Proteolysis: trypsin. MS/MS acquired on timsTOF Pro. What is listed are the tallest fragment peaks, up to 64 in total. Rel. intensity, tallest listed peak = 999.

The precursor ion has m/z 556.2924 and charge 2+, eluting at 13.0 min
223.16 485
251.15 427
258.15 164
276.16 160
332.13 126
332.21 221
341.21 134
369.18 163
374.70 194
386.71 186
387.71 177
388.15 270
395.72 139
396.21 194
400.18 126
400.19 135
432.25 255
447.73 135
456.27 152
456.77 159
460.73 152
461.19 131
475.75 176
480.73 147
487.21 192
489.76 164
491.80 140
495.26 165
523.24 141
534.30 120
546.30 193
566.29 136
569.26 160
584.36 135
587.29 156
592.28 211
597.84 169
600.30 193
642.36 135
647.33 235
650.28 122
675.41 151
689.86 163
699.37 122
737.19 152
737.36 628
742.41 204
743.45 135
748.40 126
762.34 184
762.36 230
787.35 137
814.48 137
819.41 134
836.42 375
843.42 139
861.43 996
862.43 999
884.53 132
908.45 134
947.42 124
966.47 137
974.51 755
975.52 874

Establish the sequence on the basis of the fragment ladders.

The precursor, m/z 556.2924 with charge state 2+, has neutral mass 1110.570 Da.

y ladder, starting at 19.018 for water plus a proton, read from the C-terminus:
y2 276.16: +257.14 = a gap (could be E + K, or R + T, in either order)
y? 432.25: +156.09 = a gap (could be R, or G + V, in either order)
y? 546.30: +114.05 = N
y? 647.33: +101.03 = T
y? 762.36: +115.03 = D
y? 861.43: +99.07 = V
y? 974.51: +113.08 = L/I
Gap from the last y ion to MH+: 137.07 = H

The b ions, taken from the N-terminus, build up from a proton (1.007):
b2 251.15: +250.14 = a gap (could be H + L/I, in either order)
b? 566.29: +315.14 = a gap (could be E + W, in either order)
b? 737.36: +171.07 = a gap (could be G + N, in either order)
b? 836.42: +99.06 = V
Gap between the last b ion and the whole peptide (MH+, less water): 257.15 = a gap (could be E + K, or R + T, in either order)

b 737.36 plus y 432.25 differs from the neutral mass plus two protons by 57.03 = G

Partial sequence: HLVDTNGV[257.14]. I and L are not distinguished.

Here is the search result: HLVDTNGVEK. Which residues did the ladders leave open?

EK weighs 257.138, for the gap of 257.14.
Its calculated mass is 1110.567 Da, and the precursor gives 1110.570.

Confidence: 0.99
Explained peaks: 862.43 is y8 iso1, 861.43 is y8, 975.52 is y9 iso1, 974.51 is y9, 737.36 is b7, 223.16 is a2, 251.15 is b2, 836.42 is b8, 388.15 is int DTNG, 432.25 is y4, 647.33 is y6, 762.36 is y7, 332.21 is b3-H2O, 546.30 is y5, 369.18 is b7^2+, 276.16 is y2, 843.42 is y8-H2O, 566.29 is b5, 819.41 is b8-NH3